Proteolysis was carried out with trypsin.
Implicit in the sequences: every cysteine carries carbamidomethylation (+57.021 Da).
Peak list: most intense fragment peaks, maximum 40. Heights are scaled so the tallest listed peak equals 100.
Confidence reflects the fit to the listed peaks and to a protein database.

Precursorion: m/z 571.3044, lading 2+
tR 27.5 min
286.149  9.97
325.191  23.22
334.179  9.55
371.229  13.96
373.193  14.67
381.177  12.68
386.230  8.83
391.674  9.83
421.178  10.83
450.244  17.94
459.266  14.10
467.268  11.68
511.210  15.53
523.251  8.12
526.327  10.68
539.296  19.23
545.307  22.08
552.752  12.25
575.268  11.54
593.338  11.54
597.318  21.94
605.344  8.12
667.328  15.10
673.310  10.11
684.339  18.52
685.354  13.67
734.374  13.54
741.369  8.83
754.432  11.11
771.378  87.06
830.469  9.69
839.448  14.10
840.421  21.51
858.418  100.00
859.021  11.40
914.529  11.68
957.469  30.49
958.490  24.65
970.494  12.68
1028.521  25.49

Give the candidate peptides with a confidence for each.
LAVSSSFFQR 99%

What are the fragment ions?
y3+ +FQR = 450.24 | y4+ +F = 597.32 | y5+ +S = 684.34 | y6+ +S = 771.38 | y7+ +S = 858.42 | y8+ +V = 957.47 | y9+ +A = 1028.52 | b4+ = 371.23 | y2-NH3+ = 286.15 | y5-NH3+ = 667.33

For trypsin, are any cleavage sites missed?
Missed cleavages: none.

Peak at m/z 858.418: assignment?
The ion observed at m/z 858.418 is y7+. It represents the last 7 residues (SSSFFQR), charge 1+.

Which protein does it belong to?
indole-3-acetaldehyde oxidase (LOC104234447, A0A1U7XH90, Nicotiana sylvestris), residues 999 to 1008 (other genes whose proteins hold it: 2).